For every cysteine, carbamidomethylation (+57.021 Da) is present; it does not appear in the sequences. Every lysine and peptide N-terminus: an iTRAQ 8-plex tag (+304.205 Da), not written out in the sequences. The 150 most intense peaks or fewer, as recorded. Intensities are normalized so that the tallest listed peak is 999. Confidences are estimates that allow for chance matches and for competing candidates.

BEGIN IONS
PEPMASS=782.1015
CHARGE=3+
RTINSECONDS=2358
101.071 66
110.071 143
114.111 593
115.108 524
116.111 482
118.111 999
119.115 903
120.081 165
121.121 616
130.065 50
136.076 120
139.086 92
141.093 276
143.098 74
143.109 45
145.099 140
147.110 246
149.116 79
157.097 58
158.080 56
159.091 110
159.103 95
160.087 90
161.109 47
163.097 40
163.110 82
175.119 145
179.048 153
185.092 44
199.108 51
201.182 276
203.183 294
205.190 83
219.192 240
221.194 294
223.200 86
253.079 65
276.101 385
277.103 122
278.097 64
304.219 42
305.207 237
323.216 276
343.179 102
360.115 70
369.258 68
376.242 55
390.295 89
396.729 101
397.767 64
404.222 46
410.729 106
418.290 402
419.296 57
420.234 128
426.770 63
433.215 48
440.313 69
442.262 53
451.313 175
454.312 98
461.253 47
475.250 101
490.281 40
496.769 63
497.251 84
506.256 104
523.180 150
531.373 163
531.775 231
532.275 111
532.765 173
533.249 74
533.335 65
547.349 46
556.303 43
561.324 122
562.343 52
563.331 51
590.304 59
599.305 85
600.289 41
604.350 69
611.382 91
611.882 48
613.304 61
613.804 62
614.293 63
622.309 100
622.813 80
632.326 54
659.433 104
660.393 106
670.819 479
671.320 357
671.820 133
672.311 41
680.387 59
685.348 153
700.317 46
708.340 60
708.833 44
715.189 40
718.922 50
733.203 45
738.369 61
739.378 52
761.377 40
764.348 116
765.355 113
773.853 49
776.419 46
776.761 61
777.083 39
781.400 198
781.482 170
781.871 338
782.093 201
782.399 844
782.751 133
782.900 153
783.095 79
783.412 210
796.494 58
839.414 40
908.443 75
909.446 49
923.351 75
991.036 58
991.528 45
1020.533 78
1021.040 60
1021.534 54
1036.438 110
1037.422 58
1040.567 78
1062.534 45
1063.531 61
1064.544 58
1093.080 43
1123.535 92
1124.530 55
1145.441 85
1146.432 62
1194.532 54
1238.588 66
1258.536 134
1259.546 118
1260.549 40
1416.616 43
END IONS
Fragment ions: 118.111 reporter ion; 119.115 reporter ion; 121.121 reporter ion; 114.111 reporter ion; 115.108 reporter ion; 116.111 reporter ion; 782.093 parent+++; 175.119 y1; 159.091 W immonium; 454.312 b3++; 1123.535 y9; 611.382 b5++; 908.443 y7; 369.258 b1++; 101.071 Q immonium; 397.767 b2++; 1124.530 y9 isotope; 632.326 y5; 718.922 b7++; 909.446 y7 isotope; 611.882 b5++ isotope; 404.222 y3; 776.419 parent-NH3+++; 547.349 b4++; 761.377 y6
Best match: KGLWQSQFEVEQTR (leaning, 80%)

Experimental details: Biological source: Penaeus vannamei. Conditions of this sample: material: hepatopancreas; treatment: white spot syndrome virus infection; time: 12 h post infection. The protease here was trypsin. The mass spectrometer was Q Exactive HF.